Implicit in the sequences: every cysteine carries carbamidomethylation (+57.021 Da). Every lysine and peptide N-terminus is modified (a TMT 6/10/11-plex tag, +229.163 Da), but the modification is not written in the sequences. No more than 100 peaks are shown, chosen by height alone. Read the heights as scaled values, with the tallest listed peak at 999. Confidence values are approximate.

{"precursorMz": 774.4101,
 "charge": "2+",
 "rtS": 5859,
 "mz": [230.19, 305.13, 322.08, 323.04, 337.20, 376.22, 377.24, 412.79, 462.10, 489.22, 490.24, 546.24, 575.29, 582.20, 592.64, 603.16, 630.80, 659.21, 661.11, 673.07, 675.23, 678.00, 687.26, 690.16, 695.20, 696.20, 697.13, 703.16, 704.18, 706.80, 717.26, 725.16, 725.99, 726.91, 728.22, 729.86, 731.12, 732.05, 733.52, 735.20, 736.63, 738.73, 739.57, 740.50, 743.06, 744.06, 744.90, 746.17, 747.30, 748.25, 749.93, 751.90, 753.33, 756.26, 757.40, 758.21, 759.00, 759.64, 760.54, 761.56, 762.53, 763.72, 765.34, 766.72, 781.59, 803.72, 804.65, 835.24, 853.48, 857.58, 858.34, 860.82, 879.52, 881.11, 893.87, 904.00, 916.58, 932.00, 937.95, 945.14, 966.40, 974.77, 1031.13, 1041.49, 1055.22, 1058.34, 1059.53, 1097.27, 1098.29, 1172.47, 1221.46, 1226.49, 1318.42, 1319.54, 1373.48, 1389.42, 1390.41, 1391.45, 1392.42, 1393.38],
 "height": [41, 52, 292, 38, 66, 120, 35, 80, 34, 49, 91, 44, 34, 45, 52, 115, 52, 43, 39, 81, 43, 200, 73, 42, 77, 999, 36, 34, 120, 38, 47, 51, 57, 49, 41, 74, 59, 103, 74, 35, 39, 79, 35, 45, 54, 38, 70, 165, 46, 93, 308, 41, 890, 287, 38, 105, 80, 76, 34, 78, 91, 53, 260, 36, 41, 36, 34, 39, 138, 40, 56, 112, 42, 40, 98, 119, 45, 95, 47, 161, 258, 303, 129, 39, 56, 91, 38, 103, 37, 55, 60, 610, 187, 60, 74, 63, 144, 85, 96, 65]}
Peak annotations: 322.08: y2 +FR; 582.20: y4 +ME; 695.20: y5 +L; 858.34: y6 +Y; 945.14: y7 +S; 1058.34: y8 +L; 1221.46: y9 +Y; 490.24: b2 +PY; 603.16: b3 +L; 690.16: b4 +S; 853.48: b5 +Y; 966.40: b6 +L; 1097.27: b7 +M; 1226.49: b8 +E; 1373.48: b9 +F; 835.24: b5-H2O; 462.10: a2; 575.29: a3; 765.34: p-H2O^2; 1059.53: y8 iso1; 1098.29: b7 iso1
Shortlist:
1. PYLSYLMEFR (99%)
Mods: only the fixed ones
Formula: C71[13C]4H111N14[15N]O18S
Calculated mass: 1546.8057 Da
Precursor mass error: -0.0 ppm
Cleavages seen: 9 of 9
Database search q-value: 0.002
Organism: Mus musculus
Measured neutral mass: 1546.806 Da
Order taken from the database: none

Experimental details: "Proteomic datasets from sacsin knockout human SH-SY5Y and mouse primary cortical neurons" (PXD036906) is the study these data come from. Sample organism: Mus musculus. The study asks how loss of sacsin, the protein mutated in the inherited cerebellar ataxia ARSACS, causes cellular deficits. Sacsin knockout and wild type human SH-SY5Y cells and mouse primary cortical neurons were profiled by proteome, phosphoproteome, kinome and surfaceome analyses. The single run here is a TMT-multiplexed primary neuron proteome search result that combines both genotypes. Proteins were proteolysed with trypsin. Ion dissociation was performed by CID. Fragments were measured at unit resolution, so match them within 0.5 m/z.